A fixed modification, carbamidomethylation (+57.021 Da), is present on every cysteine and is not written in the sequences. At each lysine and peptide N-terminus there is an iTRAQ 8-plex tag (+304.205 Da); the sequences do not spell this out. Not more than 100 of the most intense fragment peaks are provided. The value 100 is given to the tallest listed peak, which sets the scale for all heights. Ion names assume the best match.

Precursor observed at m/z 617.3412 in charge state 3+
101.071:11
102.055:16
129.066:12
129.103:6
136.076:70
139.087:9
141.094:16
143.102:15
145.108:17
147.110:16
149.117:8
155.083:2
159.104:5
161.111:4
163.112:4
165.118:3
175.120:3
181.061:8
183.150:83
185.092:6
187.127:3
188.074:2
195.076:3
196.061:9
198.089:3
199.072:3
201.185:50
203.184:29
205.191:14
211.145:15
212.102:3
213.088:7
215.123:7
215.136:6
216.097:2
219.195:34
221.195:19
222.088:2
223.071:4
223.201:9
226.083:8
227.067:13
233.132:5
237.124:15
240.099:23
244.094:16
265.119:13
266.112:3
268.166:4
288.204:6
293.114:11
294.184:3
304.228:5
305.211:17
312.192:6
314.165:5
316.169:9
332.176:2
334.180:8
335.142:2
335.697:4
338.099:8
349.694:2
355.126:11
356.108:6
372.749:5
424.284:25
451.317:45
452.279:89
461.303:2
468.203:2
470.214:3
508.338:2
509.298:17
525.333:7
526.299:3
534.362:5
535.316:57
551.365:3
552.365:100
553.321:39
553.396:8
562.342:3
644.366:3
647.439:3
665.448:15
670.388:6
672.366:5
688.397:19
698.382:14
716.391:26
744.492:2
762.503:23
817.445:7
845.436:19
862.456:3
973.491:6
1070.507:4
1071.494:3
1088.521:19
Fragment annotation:
y2: 552.365
b1: 452.279
internal PI-CO: 183.150
immonium Y: 136.076
b2-H2O: 535.316
y1: 451.317
b3: 716.391
a1: 424.284
y4: 762.503
b6: 1088.521
b4: 845.436
a3: 688.397
whole tag: 305.211
immonium E: 102.055
internal QD: 244.094
internal PI: 211.145
internal TY-CO: 237.124
y3: 665.448
b3-H2O: 698.382
internal TY: 265.119
immonium Q: 101.071
internal YE: 293.114
a2: 525.333
a4: 817.445
internal DP: 213.088
internal PIT: 312.192
internal DP-CO: 185.092
b5: 973.491
internal IT: 215.136
y4-H2O²⁺: 372.749
y2-H2O: 534.362
b6-H2O: 1070.507
y3-H2O: 647.439
b6-NH3: 1071.494
internal PIT-H2O: 294.184
y4-H2O: 744.492
internal QD-CO: 216.097
Leading candidate: FTYEQDPITK
Confidence: 99%
Chemical formula: C71[13C]14H132N18[15N]2O25 | Mass error: -3.5 ppm | Measured neutral mass: 1849.002 Da

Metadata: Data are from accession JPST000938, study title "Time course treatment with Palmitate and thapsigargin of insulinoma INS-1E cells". Sample species: Rattus rattus. Conditions of this sample: material: INS-1E insulinoma cells; strain: INS-1E. The protease used was trypsin. Fragmentation was carried out by HCD, with LTQ Orbitrap Velos as the instrument.